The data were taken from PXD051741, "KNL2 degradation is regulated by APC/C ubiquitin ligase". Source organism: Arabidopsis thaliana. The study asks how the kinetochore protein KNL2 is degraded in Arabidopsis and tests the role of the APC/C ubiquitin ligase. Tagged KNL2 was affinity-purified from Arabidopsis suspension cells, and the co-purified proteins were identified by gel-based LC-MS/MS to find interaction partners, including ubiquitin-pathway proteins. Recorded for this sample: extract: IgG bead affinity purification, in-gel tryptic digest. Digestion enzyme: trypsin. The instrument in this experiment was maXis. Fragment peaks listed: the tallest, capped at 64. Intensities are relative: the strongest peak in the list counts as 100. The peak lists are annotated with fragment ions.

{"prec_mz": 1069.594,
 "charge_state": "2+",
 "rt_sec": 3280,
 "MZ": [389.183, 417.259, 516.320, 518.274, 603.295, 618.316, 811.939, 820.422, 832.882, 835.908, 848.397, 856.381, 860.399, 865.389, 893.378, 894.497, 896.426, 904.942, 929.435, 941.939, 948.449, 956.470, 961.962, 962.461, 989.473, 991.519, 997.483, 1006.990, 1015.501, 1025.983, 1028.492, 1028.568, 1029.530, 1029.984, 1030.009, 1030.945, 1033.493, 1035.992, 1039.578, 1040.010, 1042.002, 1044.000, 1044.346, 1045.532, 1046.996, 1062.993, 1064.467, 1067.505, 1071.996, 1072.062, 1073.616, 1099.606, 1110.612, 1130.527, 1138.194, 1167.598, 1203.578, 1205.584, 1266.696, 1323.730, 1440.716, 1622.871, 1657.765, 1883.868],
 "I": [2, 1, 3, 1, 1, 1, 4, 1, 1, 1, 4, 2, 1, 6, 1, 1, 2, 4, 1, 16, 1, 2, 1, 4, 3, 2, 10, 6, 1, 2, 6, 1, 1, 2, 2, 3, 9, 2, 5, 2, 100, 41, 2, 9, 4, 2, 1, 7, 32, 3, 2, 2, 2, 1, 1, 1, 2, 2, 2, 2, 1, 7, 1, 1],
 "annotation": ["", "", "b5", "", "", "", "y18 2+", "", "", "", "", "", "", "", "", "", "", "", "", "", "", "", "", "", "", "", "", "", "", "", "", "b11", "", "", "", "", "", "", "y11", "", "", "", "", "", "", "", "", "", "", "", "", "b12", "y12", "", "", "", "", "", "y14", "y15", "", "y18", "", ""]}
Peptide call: VFVGLPTTGGVAPAPAIAATEAK - 60%